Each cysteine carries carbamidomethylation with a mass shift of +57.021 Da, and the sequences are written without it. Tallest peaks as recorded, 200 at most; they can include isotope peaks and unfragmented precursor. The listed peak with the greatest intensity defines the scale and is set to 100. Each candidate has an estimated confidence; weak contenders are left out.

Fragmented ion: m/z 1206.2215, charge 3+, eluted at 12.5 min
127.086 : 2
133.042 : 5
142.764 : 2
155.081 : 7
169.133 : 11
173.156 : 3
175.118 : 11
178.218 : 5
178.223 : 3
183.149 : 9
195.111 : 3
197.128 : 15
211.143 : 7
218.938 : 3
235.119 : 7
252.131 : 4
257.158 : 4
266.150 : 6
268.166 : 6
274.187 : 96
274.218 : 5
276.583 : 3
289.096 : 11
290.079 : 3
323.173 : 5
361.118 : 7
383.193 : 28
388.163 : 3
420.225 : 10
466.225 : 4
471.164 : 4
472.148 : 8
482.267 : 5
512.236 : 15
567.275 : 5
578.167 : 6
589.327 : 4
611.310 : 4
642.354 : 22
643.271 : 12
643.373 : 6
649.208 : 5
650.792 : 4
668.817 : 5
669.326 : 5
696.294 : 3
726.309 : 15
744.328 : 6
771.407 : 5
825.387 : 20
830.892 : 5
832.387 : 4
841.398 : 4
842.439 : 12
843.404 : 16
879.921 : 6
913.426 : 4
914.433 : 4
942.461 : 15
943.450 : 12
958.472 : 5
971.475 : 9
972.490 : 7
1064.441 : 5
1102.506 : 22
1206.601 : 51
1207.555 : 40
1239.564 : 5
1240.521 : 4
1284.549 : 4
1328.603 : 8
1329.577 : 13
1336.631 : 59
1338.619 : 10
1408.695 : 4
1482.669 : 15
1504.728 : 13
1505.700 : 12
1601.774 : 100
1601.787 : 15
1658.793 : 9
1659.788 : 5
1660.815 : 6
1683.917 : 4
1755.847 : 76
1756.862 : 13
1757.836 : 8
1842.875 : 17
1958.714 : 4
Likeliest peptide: VPLGDEMTVCQCEALASPGPPAPHMEAEGPVDVR
Probability correct: 0.99
Also possible: none
Modified residues: only the fixed ones
Formula: C152H242N42O52S4
Theoretical neutral mass: 3615.6466 Da
Explained intensity: 69%
Bond coverage: 20 of 33
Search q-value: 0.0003
Order not shown by the fragments: V1-P2, L3-D5, M7-T8, Q11-A16, P21-A22, H24-M25, G29-V31
Peak identities:
ion	m/z
int(PG-CO)	127.086
immonium C(cam)	133.042
int(PG)	155.081
a2	169.133
y1	175.118
int(PL-CO)	183.149
y3(2+)	195.111
b2	197.128
int(PL)	211.143
int(PH)	235.119
y2-NH3	257.158
int(PPA)	266.150
int(PLG)	268.166
y2	274.187
int(CQ)	289.096
int(CE)	290.079
int(GPPA)	323.173
int(CEA)	361.118
int(PLGD)	383.193
int(VCQ)	388.163
int(PGPPA)	420.225
b5	482.267
int(PLGDE)	512.236
int(CQCE)	578.167
b6	611.310
y6	642.354
int(PLGDEM)	643.271
y12(2+)	668.817
y7	771.407
b8-H2O	825.387
y8	842.439
b8	843.404
y18-NH3(2+)	913.426
b9	942.461
y9	971.475
b10	1102.506
y11	1239.564
y25-NH3(2+)	1329.577
y12	1336.631
y14	1504.728
y15	1601.774
y16	1658.793
y16 M+1	1659.788
y17	1755.847
y17 M+1	1756.862
y18	1842.875

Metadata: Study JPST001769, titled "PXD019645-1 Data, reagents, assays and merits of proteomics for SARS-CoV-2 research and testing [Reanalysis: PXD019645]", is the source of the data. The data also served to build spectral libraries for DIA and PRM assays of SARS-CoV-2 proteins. Protease: trypsin. Which instrument? Orbitrap Fusion Lumos.